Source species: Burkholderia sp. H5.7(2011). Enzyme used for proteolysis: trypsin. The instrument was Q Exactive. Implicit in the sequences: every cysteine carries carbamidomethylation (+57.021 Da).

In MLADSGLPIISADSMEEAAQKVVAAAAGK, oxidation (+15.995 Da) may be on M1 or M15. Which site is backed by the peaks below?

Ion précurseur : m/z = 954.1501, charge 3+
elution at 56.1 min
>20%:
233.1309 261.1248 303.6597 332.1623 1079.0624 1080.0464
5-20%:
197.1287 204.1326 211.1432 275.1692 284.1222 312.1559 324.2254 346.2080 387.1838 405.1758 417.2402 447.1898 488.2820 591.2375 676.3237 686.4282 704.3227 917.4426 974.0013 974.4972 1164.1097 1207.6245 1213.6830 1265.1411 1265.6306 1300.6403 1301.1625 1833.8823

Evidence: b2 at 261.1248, b3 at 332.1623 and y22^2 at 1079.0624. Fits M1. Does not fit M15. The modification resides on M1; written in full, M[+15.9949]LADSGLPIISADSMEEAAQKVVAAAAGK.

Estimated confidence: high
Fragment ions: 1079.0624 -> y22^2, 233.1309 -> a2, 261.1248 -> b2, 332.1623 -> b3, 704.3227 -> b7, 974.4972 -> y20^2+i, 275.1692 -> y3, 1833.8823 -> y19, 211.1432 -> LP internal, 917.4426 -> y19^2, 1207.6245 -> y25^2, 1265.1411 -> y26^2, 488.2820 -> y6, 1300.6403 -> b13, 447.1898 -> b4, 346.2080 -> y4, 974.0013 -> y20^2, 1213.6830 -> y13, 1164.1097 -> y24^2, 591.2375 -> b6, 197.1287 -> b2-CH4SO, 324.2254 -> LPI internal, 417.2402 -> y5, 204.1326 -> y2, 686.4282 -> y8, 387.1838 -> LADS internal